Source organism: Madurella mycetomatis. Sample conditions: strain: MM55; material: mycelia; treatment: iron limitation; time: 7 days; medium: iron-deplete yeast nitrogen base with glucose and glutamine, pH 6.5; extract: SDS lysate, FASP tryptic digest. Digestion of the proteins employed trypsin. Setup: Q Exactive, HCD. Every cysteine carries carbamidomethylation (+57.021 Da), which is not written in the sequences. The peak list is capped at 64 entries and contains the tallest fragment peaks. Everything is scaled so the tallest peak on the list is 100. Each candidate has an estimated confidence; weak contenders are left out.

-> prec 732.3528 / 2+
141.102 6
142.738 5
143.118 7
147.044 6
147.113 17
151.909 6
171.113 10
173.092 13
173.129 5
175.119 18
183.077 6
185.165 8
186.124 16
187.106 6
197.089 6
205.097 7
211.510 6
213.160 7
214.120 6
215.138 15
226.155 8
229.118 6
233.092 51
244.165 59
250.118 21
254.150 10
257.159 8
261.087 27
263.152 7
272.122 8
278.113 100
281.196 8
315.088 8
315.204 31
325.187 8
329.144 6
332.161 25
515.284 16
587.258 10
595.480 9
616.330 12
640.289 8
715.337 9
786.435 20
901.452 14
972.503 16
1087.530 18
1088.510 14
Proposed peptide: YNVDADGLTAEAPK, near certain
Modifications: none | Calculated monoisotopic mass: 1462.6940 Da | Mass error: -2.0 ppm | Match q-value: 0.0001 | Precursor neutral mass: 1462.691 Da
What each peak is: b2 278.113 | y2 244.165 | y3 315.204 | b2-NH3 261.087 | a2 250.118 | y8 786.435 | y11 1087.530 | y1 147.113 | y10 972.503 | y5 515.284 | NV-CO internal 186.124 | LT internal 215.138 | y9 901.452 | TA internal 173.092 | y6 616.330 | GL internal 171.113 | y2-H2O 226.155 | AEA internal 272.122 | GL-CO internal 143.118 | NVD internal 329.144 | NV internal 214.120